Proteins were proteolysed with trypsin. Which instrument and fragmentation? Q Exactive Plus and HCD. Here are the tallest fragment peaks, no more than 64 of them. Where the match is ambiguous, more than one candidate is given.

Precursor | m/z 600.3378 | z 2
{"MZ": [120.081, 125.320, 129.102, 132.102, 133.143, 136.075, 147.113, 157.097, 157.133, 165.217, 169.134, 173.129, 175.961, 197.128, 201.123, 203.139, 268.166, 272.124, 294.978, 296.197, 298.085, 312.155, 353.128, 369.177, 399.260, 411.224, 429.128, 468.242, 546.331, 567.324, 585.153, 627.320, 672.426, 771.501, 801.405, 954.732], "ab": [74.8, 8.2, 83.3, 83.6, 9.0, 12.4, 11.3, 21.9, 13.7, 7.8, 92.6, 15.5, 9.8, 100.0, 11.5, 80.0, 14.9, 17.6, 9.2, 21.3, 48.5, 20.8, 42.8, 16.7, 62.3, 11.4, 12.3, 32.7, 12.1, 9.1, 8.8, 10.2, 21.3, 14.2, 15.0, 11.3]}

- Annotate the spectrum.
  132.102 y1 +L, 203.139 y2 +A, 399.260 y4 +PV, 546.331 y5 +F, 157.097 b2 +GV, 272.124 b3 +D, 369.177 b4 +P, 468.242 b5 +V, 129.102 a2, 169.134 int(PV-CO), 197.128 int(PV), 268.166 int(PVA), 296.197 int(PVV), 312.155 int(VDP), 411.224 int(VDPV), 120.081 imm. F

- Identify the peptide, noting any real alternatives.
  {"GVDPVVSFPVAL": "near certain"}